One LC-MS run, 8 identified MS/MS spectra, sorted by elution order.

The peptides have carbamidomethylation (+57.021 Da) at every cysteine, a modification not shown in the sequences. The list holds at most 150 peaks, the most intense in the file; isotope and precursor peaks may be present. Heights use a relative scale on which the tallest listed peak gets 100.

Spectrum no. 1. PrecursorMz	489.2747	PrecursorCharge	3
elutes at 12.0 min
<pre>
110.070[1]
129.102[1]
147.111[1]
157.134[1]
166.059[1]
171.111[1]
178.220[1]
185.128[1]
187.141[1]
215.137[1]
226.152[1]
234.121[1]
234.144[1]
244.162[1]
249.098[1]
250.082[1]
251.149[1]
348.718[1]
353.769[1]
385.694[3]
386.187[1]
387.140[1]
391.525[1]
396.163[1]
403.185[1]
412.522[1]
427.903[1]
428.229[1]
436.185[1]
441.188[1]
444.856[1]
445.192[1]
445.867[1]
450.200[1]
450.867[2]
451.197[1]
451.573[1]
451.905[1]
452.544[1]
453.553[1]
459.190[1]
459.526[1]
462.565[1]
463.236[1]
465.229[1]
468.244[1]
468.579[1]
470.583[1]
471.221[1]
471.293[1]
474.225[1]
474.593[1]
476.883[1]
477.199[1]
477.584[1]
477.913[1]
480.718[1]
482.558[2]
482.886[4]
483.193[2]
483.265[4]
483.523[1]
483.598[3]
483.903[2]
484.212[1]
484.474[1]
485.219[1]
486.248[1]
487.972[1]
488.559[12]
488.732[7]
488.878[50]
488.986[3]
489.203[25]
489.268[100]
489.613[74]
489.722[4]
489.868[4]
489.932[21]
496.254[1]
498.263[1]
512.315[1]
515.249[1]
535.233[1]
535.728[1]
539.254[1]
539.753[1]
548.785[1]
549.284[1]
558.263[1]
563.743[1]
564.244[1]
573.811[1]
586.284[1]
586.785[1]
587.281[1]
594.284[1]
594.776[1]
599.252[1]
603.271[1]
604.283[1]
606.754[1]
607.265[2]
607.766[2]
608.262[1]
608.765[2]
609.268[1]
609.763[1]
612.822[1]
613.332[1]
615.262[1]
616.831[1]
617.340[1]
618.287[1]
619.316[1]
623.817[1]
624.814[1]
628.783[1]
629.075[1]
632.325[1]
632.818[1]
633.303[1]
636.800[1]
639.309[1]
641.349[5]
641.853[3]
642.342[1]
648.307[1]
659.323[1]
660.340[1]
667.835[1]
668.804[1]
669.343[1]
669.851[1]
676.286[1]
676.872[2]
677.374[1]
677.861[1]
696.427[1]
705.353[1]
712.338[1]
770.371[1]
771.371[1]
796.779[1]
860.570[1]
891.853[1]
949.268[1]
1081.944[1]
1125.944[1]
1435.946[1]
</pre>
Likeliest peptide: LAGKTPKPSSQHSK
Confidence: almost certain, 99%
Competing matches: none close
What each peak is:
parent^3 489.268
y12^2 641.349
parent-H2O^3 483.265
parent-H2O^3 isotope 483.598
y12^2 isotope 641.853
y7^2 385.694
y13^2 676.872
y5 586.284
b2 185.128
y13^2 isotope 677.374
y1-H2O 129.102
y7 770.371
a2 157.134
y10^2 548.785
y12-H2O^2 632.325
b12^2 616.831
y13^3 isotope 451.905
y13^3 451.573
y12-NH3^2 632.818
b13^2 660.340
b7 696.427
y9^2 498.263
y10^2 isotope 549.284
b7^2 348.718
y1 147.111
y11^2 612.822
b5 471.293
y7 isotope 771.371
y2 234.144
imm(H) 110.070

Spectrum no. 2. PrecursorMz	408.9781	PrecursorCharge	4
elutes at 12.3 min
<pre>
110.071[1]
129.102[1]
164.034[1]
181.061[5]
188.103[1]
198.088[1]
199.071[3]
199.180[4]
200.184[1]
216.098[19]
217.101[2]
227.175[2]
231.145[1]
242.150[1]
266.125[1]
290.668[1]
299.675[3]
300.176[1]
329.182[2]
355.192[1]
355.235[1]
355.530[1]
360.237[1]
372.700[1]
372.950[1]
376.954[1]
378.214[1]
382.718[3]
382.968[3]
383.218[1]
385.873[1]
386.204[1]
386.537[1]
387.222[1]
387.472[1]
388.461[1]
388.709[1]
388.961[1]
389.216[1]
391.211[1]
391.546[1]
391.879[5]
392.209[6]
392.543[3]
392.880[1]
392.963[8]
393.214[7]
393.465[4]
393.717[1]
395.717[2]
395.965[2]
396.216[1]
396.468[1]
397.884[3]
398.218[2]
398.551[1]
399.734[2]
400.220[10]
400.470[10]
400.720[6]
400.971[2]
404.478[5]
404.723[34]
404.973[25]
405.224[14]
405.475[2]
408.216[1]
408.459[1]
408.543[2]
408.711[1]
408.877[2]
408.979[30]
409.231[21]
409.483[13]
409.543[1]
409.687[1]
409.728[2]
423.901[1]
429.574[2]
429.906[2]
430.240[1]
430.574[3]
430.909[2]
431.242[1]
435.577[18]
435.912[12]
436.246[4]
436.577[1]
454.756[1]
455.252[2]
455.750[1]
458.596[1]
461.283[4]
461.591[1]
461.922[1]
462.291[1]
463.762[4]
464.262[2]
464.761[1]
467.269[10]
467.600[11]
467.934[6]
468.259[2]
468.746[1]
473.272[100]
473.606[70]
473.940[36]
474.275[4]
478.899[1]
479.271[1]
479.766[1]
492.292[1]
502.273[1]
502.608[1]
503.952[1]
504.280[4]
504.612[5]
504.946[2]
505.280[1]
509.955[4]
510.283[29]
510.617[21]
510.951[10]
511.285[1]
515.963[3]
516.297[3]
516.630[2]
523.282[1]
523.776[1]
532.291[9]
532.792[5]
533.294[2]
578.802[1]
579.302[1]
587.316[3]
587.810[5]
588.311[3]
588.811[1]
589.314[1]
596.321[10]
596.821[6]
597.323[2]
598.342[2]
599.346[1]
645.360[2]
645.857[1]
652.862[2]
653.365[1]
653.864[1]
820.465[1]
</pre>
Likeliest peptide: SQLIQHQTVHTGRK
Confidence: almost certain, 99%
Competing matches: none close
What each peak is:
y12^3 473.272
y12^3 isotope 473.606
y12^3 2nd isotope 473.940
parent-NH3^4 404.723
parent^4 408.979
parent-NH3^4 isotope 404.973
parent^4 isotope 409.231
b2 216.098
y11^3 435.577
parent-NH3^4 2nd isotope 405.224
parent^4 2nd isotope 409.483
y11^3 isotope 435.912
y10^2 596.321
y9^2 532.291
y10^2 isotope 596.821
y9^2 isotope 532.792
y10-NH3^2 587.810
parent-H2O^4 404.478
y11^3 2nd isotope 436.246
internal LI-CO 199.180
y12^3 3rd isotope 474.275
y8^2 463.762
y4 461.283
y10^3 397.884
y13^3 515.963
y10-H2O^2 587.316
y10-NH3^2 isotope 588.311
y13^3 isotope 516.297
y5^2 299.675
b2-NH3 199.071
b3 329.182
y10^2 2nd isotope 597.323
y10^3 isotope 398.218
internal LI 227.175
y5 598.342
parent-NH3^4 3rd isotope 405.475
y13^3 2nd isotope 516.630
b2 isotope 217.101
y9^2 2nd isotope 533.294
y11^2 652.862
y8-NH3^2 455.252
y8^2 isotope 464.262
y7^2 399.734
y8-H2O^2 454.756
y9^3 355.192
imm(H) 110.071
y9-H2O^2 523.282
y10-NH3^2 2nd isotope 588.811
y11^2 isotope 653.365
y13^4 isotope 387.472
y4^2 231.145
y1-H2O 129.102
a2 188.103
y9^3 isotope 355.530
b2-H2O 198.088
y10^3 2nd isotope 398.551
y9-NH3^2 523.776
y13^4 387.222
internal QL 242.150
y4 isotope 462.291
y3 360.237
y5-H2O^2 290.668
y11^3 3rd isotope 436.577
y8^2 2nd isotope 464.761
y8-NH3^2 isotope 455.750
y5^2 isotope 300.176
y5 isotope 599.346
y11^2 2nd isotope 653.864
internal QLI 355.235
b8^2 468.746
internal LIQH 492.292
y10-NH3^2 3rd isotope 589.314
internal LI-CO isotope 200.184
internal QH 266.125

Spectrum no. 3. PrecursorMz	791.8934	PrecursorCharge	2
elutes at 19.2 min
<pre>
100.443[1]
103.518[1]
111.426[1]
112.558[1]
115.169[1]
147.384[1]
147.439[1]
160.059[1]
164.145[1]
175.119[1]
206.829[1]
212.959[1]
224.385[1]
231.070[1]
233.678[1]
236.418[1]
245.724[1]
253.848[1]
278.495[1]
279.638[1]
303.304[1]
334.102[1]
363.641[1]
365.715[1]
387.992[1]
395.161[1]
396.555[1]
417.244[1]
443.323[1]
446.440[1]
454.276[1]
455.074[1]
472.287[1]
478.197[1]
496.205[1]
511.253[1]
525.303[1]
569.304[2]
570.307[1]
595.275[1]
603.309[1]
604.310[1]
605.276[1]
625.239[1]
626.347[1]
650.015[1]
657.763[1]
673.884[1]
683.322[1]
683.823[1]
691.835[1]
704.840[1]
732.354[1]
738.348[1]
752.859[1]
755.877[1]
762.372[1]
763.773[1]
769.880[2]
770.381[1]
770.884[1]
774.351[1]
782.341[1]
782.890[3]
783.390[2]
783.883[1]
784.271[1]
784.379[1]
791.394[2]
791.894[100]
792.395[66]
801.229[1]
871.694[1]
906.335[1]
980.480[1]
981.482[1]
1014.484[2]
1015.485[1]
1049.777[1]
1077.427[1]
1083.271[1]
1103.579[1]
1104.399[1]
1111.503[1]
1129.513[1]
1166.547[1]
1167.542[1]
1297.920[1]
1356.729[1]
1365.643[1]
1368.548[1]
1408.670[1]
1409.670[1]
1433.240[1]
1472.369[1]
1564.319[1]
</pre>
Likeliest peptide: VTPRDPGQEGELER
Confidence: almost certain, 99%
Competing matches: none close
What each peak is:
parent^2 791.894
parent^2 isotope 792.395
parent-H2O^2 782.890
b5 569.304
y9 1014.484
parent-H2O^2 isotope 783.390
y9 isotope 1015.485
y12-NH3^2 683.322
b5 isotope 570.307
b9 980.480
y5 603.309
y1 175.119
b11 1166.547
b13 1408.670
y12^2 691.835
y3 417.244
y12-NH3^2 isotope 683.823
b13 isotope 1409.670
b4 454.276
y12-NH3 1365.643
y10 1129.513
y6 732.354
y5 isotope 604.310
b9 isotope 981.482
b13^2 704.840
y10-H2O 1111.503
b11 isotope 1167.542

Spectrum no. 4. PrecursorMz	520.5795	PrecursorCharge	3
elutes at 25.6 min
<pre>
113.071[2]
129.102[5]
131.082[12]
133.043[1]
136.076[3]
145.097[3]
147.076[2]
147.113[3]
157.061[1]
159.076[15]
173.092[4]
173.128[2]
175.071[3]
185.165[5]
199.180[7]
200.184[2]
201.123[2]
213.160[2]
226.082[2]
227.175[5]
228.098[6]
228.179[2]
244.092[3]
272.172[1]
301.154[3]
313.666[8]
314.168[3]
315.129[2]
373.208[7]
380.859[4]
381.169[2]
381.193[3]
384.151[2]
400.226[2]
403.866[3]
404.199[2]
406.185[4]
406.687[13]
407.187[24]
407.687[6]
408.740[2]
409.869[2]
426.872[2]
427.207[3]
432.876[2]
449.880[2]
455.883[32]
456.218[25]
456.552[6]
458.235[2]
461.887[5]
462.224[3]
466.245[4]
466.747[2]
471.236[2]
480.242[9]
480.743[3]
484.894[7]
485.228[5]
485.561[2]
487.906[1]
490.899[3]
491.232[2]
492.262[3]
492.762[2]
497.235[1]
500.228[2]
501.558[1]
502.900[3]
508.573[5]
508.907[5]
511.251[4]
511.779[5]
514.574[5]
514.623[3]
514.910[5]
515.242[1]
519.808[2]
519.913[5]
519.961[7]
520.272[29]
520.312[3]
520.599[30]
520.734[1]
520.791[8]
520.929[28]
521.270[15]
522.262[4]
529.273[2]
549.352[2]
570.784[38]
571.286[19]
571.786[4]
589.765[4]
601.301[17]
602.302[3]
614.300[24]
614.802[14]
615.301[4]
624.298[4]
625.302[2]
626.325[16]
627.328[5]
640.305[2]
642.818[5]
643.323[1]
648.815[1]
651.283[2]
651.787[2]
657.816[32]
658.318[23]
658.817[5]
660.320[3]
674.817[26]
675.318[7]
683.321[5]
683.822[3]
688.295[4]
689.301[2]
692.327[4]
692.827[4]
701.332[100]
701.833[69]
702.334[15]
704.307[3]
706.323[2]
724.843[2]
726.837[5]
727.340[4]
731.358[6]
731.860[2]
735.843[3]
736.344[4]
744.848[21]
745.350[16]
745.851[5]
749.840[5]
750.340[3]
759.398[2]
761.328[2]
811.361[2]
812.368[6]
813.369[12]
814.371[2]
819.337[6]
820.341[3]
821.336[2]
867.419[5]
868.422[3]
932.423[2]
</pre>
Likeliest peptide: ASSSSPYARMPSYR
Confidence: highly likely, 90%
Competing matches: none close
What each peak is:
y12^2 701.332
y12^2 isotope 701.833
y9^2 570.784
y11^2 657.816
y10^2 614.300
y11^2 isotope 658.318
y13^2 744.848
y9^2 isotope 571.286
y13^2 isotope 745.350
b2 159.076
y12^2 2nd isotope 702.334
y10^2 isotope 614.802
a2 131.082
b3-H2O 228.098
y11^2 2nd isotope 658.817
parent-H2O^3 514.574
y13^2 2nd isotope 745.851
parent-H2O^3 isotope 514.910
y12-H2O^2 692.327
y9^2 2nd isotope 571.786
y4 522.262
y13-H2O^2 isotope 736.344
y10^2 2nd isotope 615.301
y12-H2O^2 isotope 692.827
y13-H2O^2 735.843
imm(Y) 136.076
internal SS 175.071
b4-H2O 315.129
internal SS-CO 147.076
internal SS-H2O 157.061
parent-H2O^3 2nd isotope 515.242
y11-H2O^2 648.815

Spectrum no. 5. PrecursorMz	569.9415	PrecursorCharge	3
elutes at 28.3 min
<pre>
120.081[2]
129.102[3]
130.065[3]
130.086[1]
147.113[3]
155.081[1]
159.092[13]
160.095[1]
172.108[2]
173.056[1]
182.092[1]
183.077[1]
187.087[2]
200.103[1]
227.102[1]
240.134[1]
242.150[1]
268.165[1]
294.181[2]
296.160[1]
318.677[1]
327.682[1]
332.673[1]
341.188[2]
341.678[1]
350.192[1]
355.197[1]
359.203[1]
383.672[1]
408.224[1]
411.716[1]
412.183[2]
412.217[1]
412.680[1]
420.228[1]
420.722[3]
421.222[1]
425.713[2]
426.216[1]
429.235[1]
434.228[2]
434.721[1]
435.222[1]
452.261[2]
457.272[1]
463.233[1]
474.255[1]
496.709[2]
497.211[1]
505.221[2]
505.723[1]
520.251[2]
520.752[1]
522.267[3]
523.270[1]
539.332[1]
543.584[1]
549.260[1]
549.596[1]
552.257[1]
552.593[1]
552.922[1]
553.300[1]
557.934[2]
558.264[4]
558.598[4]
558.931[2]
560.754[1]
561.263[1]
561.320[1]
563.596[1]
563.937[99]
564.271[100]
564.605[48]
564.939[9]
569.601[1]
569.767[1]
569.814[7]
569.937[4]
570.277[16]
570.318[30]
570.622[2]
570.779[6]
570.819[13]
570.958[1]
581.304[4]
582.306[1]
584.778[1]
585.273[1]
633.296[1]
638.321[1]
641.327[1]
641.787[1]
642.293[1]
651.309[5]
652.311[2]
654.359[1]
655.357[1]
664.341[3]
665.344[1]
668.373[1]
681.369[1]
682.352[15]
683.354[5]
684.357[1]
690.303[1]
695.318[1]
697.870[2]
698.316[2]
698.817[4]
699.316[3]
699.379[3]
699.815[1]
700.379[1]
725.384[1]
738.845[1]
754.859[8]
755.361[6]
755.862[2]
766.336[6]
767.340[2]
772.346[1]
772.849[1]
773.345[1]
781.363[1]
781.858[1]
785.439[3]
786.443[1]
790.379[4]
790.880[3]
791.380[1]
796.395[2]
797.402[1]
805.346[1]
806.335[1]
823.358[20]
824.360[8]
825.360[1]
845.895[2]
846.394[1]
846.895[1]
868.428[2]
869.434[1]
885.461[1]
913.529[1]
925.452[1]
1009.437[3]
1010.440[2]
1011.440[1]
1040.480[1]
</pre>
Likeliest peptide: QAIRETWGDENNFK
Confidence: almost certain, 99%
Competing matches: none close
What each peak is:
parent-H2O^3 isotope 564.271
parent-H2O^3 563.937
parent-H2O^3 2nd isotope 564.605
y7 823.358
b6-NH3 682.352
imm(W) 159.092
parent-H2O^3 3rd isotope 564.939
y12^2 754.859
y7 isotope 824.360
y12^2 isotope 755.361
y6 766.336
y5 651.309
b6-NH3 isotope 683.354
parent^3 569.937
b12-H2O^2 698.817
b5-NH3 581.304
y13^2 790.379
y4 522.267
y13^2 isotope 790.880
b12-H2O^2 isotope 699.316
y8 1009.437
y1-H2O 129.102
y1 147.113
b6 699.379
y8-NH3^2 496.709
b7-NH3 868.428
y12^2 2nd isotope 755.862
y6 isotope 767.340
y8 isotope 1010.440
y8^2 505.221
y11^2 698.316
b4-NH3 452.261
b9-H2O^2 520.251
imm(F) 120.081
a2 172.108
b7-H2O^2 434.228
b6-H2O^2 341.188
y7^2 412.183
y2 294.181
y5 isotope 652.311
y8^2 isotope 505.723
y7 2nd isotope 825.360
b9-H2O^2 isotope 520.752
b7-NH3^2 434.721
b2 200.103
y13^2 2nd isotope 791.380
b6-NH3^2 341.678
b10-H2O^2 584.778
b7-NH3 isotope 869.434
imm(W) isotope 160.095
b6 isotope 700.379
y8-NH3^2 isotope 497.211
b5-NH3 isotope 582.306
y6^2 383.672
y7-NH3 806.335
b3-NH3 296.160
b13-H2O^2 772.346
y5-H2O 633.296
y7-H2O 805.346
b6-NH3 2nd isotope 684.357
b13-H2O^2 isotope 772.849
y3 408.224
b8-NH3 925.452
internal GD 173.056
b6-H2O 681.369
b6^2 350.192
y1-NH3 130.086
y4 isotope 523.270
b12-H2O^2 2nd isotope 699.815
b13-H2O^2 2nd isotope 773.345
b7 885.461
b8-NH3^2 463.233
b7-NH3^2 isotope 435.222
b9-NH3 1040.480
y8 2nd isotope 1011.440
b2-H2O 182.092
b2-NH3 183.077

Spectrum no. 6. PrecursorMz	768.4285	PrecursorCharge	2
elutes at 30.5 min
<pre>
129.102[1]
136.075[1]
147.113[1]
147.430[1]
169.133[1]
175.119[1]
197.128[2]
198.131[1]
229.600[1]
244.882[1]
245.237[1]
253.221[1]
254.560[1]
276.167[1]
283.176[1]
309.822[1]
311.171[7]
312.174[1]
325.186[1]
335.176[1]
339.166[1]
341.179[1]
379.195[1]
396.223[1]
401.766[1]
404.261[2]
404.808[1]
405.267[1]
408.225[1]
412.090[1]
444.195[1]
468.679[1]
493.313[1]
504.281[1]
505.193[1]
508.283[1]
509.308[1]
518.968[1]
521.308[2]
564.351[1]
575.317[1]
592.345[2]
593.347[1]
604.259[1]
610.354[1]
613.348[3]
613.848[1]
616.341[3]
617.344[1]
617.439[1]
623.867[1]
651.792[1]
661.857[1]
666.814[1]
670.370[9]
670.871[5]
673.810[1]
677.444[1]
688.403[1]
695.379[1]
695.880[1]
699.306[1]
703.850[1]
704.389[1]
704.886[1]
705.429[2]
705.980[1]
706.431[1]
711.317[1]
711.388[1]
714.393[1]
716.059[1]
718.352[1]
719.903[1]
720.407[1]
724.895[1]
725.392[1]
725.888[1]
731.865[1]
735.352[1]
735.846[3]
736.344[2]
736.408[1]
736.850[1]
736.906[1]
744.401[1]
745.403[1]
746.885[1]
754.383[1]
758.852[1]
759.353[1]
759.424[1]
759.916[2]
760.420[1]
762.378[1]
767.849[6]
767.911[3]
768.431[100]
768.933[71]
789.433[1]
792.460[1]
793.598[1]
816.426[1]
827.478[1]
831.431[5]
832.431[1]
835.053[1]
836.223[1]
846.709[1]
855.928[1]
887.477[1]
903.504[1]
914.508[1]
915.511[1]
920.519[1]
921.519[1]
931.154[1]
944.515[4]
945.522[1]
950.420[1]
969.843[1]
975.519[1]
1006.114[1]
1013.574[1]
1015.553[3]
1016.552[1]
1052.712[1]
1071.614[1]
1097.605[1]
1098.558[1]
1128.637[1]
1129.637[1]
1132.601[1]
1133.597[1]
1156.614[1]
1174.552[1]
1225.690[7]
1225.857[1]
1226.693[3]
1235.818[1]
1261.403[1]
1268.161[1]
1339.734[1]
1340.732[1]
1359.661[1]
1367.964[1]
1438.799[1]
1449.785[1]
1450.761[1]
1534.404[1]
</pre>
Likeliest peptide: PVNPLAISQPDTRK
Confidence: almost certain, 99%
Competing matches: none close
What each peak is:
parent^2 768.431
parent^2 isotope 768.933
y12^2 670.370
b3 311.171
y11 1225.690
y12^2 isotope 670.871
y7 831.431
y8 944.515
y11 isotope 1226.693
y11^2 613.348
y5 616.341
y9 1015.553
y3 404.261
b6 592.345
b7 705.429
parent-NH3^2 759.916
b2 197.128
b5 521.308
y11^2 isotope 613.848
parent-H2O^2 759.424
a2 169.133
y12 1339.734
y7 isotope 832.431
y6 744.401
parent-NH3^2 isotope 760.420
y8 isotope 945.522
b9 920.519
y13^2 719.903
y9 isotope 1016.552
internal NPLA 396.223
y10 1128.637
b11 1132.601
y12-NH3^2 661.857
b4 408.225
y13^2 isotope 720.407
b3 isotope 312.174
internal NPL 325.186
b8 792.460
y12 isotope 1340.732
y1-H2O 129.102
y5 isotope 617.344
b7 isotope 706.431
b6-NH3 575.317
b5-NH3 504.281
b9 isotope 921.519
y6 isotope 745.403
b7-NH3 688.403
b6 isotope 593.347
y10 isotope 1129.637
b13^2 isotope 695.880
y3 isotope 405.267
a5 493.313
b13^2 695.379
y9^2 508.283
y13-NH3^2 711.388
y13 1438.799
a6 564.351
b11 isotope 1133.597
internal PLAISQ 610.354
a3 283.176
y1 147.113
b2 isotope 198.131

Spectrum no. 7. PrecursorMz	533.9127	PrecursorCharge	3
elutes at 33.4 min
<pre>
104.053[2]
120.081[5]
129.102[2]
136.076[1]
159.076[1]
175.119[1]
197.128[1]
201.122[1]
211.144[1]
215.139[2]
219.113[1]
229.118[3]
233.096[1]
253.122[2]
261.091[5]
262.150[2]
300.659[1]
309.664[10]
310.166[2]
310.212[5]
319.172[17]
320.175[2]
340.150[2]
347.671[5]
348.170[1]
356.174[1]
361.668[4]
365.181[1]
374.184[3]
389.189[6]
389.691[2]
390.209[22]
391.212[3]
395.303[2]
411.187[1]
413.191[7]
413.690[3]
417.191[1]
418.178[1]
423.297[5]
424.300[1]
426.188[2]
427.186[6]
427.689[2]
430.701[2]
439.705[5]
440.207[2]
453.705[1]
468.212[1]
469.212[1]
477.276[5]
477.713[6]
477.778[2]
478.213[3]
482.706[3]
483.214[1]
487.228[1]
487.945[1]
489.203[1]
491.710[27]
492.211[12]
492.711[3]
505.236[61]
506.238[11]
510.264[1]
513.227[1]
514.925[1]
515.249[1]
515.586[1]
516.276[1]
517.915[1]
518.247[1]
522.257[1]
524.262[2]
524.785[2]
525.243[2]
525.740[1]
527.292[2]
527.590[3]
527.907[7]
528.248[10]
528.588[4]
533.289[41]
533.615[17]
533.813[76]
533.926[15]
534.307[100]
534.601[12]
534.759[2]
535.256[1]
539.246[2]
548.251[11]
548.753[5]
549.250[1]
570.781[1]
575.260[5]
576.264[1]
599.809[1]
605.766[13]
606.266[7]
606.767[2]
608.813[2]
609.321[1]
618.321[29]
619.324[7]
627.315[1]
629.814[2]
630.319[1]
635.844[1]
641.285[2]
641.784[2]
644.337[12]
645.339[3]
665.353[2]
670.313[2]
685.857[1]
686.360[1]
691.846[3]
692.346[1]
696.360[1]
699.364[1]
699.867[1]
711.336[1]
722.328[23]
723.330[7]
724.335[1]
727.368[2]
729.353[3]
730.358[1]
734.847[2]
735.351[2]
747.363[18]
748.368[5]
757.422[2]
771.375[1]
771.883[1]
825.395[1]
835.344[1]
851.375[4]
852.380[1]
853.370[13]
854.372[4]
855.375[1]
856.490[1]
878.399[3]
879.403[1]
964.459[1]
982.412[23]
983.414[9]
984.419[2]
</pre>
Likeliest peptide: MERSAFMELDAGSR
Confidence: almost certain, 99%
Competing matches: none close
What each peak is:
y5 505.236
y6 618.321
b8^2 491.710
b6 722.328
b8 982.412
y4 390.209
y7 747.363
y3 319.172
b10^2 605.766
b7 853.370
b8^2 isotope 492.211
y5 isotope 506.238
b9^2 548.251
y6^2 309.664
b8 isotope 983.414
b10^2 isotope 606.266
parent-H2O^3 527.907
b6 isotope 723.330
y6 isotope 619.324
b7^2 427.186
y8^2 439.705
y7 isotope 748.368
imm(F) 120.081
b9^2 isotope 548.753
b2 261.091
b5 575.260
b7 isotope 854.372
b6^2 361.668
y7-H2O 729.353
y4 isotope 391.212
y8 878.399
b8-H2O^2 482.706
y7^2 374.184
b8^2 2nd isotope 492.711
internal LD 229.118
b11^2 641.285
y13^2 734.847
b7^2 isotope 427.689
b10^2 2nd isotope 606.767
imm(M) 104.053
y5^2 253.122
y6^2 isotope 310.166
b11^2 isotope 641.784
b9-H2O^2 539.246
b8 2nd isotope 984.419
y8-H2O^2 430.701
y3 isotope 320.175
y13^2 isotope 735.351
y8^2 isotope 440.207
y2 262.150
b5 isotope 576.264
b9^2 2nd isotope 549.250
internal AF 219.113
y7-H2O^2 365.181
internal LD-CO 201.122
y5-H2O 487.228
b7-H2O^2 418.178
a2 233.096
internal MELD 489.203
y8 isotope 879.403
y7-H2O isotope 730.358
y1 175.119
y6-H2O^2 300.659
b3 417.191
internal SA 159.076
b7 2nd isotope 855.375
b6 2nd isotope 724.335

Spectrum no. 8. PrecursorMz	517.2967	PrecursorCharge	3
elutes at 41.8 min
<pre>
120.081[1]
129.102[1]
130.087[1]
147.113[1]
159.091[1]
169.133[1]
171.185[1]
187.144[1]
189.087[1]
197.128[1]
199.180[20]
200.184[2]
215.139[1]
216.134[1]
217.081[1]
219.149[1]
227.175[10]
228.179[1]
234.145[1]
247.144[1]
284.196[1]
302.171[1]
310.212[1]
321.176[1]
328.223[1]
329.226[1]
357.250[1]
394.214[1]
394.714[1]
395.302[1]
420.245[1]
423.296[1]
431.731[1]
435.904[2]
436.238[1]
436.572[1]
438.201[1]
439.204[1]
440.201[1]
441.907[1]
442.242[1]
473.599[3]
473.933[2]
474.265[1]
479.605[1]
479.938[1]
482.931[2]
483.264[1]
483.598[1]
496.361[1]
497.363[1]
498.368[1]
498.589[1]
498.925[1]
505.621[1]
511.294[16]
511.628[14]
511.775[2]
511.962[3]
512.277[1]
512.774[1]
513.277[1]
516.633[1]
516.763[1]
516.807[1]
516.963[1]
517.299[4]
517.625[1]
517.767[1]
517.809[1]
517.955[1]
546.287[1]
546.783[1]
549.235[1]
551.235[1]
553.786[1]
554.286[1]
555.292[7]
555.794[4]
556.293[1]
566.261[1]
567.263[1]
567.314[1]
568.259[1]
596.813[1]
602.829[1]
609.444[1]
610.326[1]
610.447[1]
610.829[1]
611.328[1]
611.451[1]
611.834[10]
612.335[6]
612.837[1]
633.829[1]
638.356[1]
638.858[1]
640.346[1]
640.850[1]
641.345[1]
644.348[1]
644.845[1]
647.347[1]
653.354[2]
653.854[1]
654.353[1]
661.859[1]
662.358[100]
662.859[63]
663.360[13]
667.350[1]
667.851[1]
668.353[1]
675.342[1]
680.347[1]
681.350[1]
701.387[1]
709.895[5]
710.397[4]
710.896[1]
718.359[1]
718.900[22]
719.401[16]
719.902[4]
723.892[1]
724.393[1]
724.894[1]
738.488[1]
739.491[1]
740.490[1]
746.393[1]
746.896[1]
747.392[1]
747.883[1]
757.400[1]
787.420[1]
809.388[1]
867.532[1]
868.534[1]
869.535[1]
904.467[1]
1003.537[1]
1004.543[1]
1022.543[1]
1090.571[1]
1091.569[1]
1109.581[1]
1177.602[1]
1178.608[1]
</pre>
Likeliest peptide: ILTISPRAMFVSSK
Confidence: highly likely, 90%
Competing matches: none close
What each peak is:
y12^2 662.358
y12^2 isotope 662.859
y13^2 718.900
a2 199.180
parent-H2O^3 511.294
y13^2 isotope 719.401
parent-H2O^3 isotope 511.628
y12^2 2nd isotope 663.360
b2 227.175
y11^2 611.834
y10^2 555.292
y11^2 isotope 612.335
y13-H2O^2 709.895
y13^2 2nd isotope 719.902
y13-H2O^2 isotope 710.397
y10^2 isotope 555.794
parent^3 517.299
parent-H2O^3 2nd isotope 511.962
y12-H2O^2 653.354
a2 isotope 200.184
y9^2 511.775
y12-H2O^2 isotope 653.854
b3 328.223
internal LT-CO 187.144
y3 321.176
internal LT 215.139
y11^2 2nd isotope 612.837
b2 isotope 228.179
y13-H2O^2 2nd isotope 710.896
y2 234.145
y1 147.113
y1-H2O 129.102
y10^2 2nd isotope 556.293
y9^2 isotope 512.277
b3-H2O 310.212
imm(F) 120.081
y12-H2O^2 2nd isotope 654.353
y10 1109.581
y13^3 479.605
b4-H2O 423.296
y1-NH3 130.087
y4 420.245
y12^3 441.907
y6-H2O 680.347
y12^3 isotope 442.242
y5 567.314
internal FV 247.144
b3 isotope 329.226
y2-H2O 216.134
y9^2 2nd isotope 512.774
internal FV-CO 219.149
y13^3 isotope 479.938
internal LT-H2O 197.128
y9 1022.543
y11-H2O^2 602.829
internal TIS 302.171
y10-NH3^2 546.783
y10-H2O^2 546.287
y6-H2O isotope 681.350

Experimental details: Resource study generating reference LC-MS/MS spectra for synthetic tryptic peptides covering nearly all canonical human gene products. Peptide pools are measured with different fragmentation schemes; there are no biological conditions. Experimental condition: run type: standard. MS/MS fragmentation: HCD. Sample: chemically synthesised peptides.